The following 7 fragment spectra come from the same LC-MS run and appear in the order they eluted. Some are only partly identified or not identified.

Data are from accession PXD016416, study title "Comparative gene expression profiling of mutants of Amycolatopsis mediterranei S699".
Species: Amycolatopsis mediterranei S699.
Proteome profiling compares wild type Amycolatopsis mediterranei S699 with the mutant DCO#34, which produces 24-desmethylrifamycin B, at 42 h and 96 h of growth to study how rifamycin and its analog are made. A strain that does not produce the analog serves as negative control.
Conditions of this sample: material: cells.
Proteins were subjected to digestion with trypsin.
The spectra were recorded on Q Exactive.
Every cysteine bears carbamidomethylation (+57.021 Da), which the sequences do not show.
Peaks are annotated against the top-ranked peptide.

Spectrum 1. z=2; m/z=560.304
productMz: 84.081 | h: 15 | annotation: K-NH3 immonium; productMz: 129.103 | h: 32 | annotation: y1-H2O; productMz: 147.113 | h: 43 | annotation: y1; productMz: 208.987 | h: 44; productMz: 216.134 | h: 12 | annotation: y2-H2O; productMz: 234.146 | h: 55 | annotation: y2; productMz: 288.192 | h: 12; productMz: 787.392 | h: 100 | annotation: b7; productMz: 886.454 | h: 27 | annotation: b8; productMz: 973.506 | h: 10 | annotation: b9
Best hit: RLEGTTEVSK (high, 90%)
Formula: C46H82N14O18
Calculated mass: 1118.5932 Da
Matched intensity: 84%
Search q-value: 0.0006

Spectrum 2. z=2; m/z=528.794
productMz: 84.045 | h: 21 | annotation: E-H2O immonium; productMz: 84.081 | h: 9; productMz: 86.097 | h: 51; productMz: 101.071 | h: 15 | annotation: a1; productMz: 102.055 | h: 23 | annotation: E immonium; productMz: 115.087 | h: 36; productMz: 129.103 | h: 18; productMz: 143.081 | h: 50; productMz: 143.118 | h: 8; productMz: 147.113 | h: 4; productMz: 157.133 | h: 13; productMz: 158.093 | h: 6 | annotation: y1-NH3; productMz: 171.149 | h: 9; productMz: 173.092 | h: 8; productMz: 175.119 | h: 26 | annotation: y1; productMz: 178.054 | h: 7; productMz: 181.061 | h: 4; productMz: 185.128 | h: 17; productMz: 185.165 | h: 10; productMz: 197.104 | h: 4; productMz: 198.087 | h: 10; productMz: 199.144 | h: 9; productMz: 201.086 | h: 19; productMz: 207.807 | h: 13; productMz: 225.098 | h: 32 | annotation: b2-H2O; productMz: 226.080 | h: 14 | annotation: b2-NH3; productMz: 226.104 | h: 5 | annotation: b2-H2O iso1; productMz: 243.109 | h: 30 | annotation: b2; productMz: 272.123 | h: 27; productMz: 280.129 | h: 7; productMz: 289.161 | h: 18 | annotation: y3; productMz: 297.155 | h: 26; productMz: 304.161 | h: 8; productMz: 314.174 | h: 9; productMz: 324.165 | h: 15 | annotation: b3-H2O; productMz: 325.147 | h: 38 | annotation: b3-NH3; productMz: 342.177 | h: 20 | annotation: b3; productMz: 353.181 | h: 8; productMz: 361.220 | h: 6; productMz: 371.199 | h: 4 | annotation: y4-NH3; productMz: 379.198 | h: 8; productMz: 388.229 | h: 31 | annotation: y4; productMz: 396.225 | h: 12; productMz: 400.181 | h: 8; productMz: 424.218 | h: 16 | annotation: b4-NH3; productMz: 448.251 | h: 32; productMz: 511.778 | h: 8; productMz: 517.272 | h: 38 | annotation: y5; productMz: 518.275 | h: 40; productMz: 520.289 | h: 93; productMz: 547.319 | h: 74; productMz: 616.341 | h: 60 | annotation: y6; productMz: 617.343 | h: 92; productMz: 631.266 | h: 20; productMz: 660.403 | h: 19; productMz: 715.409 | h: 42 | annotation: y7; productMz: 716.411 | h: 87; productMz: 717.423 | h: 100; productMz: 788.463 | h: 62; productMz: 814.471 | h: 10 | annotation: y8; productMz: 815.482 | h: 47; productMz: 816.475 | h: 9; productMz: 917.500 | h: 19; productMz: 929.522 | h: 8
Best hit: QNVVVEVGGR (very high, 99%)
Formula: C44H77N15O15
Calculated mass: 1055.5724 Da
Matched intensity: 29%
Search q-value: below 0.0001

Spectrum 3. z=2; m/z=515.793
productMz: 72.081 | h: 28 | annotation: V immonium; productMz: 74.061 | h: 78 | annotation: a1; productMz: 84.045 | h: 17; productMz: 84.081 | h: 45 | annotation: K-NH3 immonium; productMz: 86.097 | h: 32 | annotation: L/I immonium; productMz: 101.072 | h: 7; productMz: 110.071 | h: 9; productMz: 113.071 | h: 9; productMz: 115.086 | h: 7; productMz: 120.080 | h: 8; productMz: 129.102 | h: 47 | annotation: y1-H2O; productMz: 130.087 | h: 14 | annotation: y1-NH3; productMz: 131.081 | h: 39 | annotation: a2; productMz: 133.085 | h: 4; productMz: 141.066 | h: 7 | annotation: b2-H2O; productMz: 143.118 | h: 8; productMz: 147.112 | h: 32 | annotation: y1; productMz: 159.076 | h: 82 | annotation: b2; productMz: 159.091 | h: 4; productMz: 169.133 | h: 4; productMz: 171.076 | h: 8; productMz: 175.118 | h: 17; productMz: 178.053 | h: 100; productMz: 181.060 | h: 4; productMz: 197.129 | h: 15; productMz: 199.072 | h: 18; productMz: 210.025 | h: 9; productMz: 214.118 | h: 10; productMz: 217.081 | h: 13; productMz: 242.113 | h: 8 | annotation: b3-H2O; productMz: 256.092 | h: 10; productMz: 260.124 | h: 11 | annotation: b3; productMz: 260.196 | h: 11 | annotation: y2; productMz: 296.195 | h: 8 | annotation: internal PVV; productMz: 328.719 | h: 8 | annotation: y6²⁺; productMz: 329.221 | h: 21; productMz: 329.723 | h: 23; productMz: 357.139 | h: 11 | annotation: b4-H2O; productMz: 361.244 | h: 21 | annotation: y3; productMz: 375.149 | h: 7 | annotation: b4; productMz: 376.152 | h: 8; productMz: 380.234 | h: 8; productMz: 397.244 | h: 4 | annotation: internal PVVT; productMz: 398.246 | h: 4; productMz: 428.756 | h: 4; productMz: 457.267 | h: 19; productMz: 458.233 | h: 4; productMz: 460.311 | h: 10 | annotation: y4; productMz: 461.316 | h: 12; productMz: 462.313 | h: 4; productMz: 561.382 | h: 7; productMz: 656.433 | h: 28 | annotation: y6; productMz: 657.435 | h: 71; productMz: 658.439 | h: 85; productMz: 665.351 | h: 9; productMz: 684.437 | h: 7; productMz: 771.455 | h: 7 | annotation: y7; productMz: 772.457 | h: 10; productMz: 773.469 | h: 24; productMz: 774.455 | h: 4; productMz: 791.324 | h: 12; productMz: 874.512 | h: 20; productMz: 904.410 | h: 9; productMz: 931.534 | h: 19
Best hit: TGTDPVVTLK (very high, 99%)
Formula: C45H79N11O16
Calculated mass: 1029.5706 Da
Matched intensity: 45%
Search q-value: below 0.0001

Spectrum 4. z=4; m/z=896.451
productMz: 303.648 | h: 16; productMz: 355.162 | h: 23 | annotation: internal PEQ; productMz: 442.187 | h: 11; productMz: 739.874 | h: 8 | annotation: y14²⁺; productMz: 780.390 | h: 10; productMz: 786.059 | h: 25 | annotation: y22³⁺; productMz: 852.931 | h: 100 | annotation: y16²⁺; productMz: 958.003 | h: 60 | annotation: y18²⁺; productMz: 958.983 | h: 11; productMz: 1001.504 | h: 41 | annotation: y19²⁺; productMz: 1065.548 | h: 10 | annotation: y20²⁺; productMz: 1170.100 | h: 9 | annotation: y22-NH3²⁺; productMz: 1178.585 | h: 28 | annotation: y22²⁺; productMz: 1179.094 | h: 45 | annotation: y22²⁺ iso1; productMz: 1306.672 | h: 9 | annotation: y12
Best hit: LVFSSTAATYGEPEQSPIPETAPTRPTNTYGATK (low, 60%); or another sequence or form (low, 40%)

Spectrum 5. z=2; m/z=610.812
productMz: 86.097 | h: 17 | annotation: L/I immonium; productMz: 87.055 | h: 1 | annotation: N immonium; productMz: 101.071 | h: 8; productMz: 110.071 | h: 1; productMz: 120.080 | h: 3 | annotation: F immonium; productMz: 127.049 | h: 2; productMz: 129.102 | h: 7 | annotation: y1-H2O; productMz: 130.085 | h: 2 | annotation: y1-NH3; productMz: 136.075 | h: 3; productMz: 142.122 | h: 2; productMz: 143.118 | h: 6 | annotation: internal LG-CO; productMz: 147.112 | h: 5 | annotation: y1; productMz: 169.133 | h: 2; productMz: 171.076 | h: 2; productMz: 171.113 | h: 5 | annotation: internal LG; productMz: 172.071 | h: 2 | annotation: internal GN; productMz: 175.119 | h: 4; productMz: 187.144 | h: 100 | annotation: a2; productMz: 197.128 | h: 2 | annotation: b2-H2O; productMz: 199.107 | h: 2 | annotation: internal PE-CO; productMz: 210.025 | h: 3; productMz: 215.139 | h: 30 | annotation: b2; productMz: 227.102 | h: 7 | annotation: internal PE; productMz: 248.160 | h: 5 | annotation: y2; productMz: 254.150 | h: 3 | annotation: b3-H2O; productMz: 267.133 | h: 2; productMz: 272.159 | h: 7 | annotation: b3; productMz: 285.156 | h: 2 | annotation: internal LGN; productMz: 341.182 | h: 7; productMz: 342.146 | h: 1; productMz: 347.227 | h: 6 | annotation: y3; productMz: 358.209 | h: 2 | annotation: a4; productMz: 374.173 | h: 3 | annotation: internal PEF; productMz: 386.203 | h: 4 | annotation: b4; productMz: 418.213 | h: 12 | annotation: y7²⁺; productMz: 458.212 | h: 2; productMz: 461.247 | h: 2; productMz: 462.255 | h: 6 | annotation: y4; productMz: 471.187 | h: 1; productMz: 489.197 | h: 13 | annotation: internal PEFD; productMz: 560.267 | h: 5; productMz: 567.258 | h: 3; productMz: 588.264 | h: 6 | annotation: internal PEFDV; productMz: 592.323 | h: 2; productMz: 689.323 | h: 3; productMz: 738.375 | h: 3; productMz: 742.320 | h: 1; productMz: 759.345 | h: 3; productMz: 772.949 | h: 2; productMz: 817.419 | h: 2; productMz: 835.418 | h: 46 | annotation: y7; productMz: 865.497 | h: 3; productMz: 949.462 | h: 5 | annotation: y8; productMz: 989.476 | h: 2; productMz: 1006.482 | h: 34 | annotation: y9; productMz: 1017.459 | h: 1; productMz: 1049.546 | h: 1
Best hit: TLGNPEFDVTK (very high, 99%)
Formula: C54H85N13O19
Calculated mass: 1219.6085 Da
Matched intensity: 82%
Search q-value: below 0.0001

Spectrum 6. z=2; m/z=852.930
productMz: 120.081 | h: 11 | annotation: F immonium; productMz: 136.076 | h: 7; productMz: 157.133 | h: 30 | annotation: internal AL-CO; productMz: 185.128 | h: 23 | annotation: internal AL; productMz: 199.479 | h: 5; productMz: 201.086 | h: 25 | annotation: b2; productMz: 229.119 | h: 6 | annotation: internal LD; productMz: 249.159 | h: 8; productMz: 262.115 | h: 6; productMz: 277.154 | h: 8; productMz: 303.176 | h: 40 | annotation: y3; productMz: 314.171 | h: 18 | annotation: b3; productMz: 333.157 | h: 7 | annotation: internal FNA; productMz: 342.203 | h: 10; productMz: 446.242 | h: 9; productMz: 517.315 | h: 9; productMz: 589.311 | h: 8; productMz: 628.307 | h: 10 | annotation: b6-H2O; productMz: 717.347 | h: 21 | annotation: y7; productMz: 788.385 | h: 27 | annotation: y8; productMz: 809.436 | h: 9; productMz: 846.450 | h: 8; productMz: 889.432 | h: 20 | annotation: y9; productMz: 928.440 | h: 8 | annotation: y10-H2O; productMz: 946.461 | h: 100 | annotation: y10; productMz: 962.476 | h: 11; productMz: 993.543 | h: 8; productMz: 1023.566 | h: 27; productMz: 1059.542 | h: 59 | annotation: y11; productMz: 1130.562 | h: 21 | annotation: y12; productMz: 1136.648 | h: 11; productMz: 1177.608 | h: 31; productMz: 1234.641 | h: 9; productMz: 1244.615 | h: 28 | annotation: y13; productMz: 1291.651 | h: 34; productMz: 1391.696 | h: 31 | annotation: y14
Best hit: EALFNALGTAGELDGAR (very high, 99%)
Formula: C73H117N21O26
Calculated mass: 1703.8479 Da
Matched intensity: 69%
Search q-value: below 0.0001

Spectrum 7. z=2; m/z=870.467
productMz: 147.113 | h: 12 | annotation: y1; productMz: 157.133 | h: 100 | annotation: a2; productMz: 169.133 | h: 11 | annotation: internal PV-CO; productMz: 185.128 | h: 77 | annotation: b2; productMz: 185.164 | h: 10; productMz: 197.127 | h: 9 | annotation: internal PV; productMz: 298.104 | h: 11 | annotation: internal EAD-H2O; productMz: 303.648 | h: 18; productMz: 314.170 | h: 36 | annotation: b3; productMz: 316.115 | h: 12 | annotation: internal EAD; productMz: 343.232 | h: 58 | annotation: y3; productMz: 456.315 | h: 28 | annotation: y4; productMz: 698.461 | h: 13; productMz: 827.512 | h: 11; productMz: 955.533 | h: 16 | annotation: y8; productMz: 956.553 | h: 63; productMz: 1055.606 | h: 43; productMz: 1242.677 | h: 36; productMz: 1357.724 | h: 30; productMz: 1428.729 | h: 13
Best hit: AIEADWVEELQLPVK (high, 90%)
Formula: C80H126N18O25
Calculated mass: 1738.9142 Da
Matched intensity: 61%
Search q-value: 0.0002